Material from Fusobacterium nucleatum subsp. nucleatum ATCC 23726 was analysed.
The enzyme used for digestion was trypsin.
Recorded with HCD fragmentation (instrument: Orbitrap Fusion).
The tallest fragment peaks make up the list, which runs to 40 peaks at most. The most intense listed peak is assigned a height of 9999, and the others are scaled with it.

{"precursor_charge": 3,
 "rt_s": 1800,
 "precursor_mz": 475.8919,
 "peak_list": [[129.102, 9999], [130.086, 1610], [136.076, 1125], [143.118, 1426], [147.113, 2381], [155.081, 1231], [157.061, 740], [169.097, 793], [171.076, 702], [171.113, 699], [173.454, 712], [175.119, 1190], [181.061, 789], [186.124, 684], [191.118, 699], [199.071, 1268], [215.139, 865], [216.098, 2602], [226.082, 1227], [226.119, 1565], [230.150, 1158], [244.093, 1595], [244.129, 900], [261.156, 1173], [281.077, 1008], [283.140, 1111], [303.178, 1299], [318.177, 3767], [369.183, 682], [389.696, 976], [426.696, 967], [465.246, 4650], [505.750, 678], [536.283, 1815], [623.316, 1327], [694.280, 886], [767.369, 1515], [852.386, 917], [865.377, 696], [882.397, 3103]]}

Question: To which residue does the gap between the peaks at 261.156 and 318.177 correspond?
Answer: The difference is 57.021, which corresponds to glycine (G), residue mass 57.021.

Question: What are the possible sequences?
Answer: NEATKN(deam)GSSAFGNK (confident)

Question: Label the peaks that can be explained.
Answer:
y1-H2O: 129.102
y1-NH3: 130.086
y1: 147.113
a2: 216.098
b2-H2O: 226.082
int. TK: 230.150
b2: 244.093
y2-NH3: 244.129
y2: 261.156
y3: 318.177
y4: 465.246
y10 2+: 505.750
y5: 536.283
y6: 623.316
y8: 767.369
y9-NH3: 865.377
y9: 882.397

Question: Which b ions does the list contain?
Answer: b2.

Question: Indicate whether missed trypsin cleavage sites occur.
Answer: The chain stayed uncut after K5, which makes 1.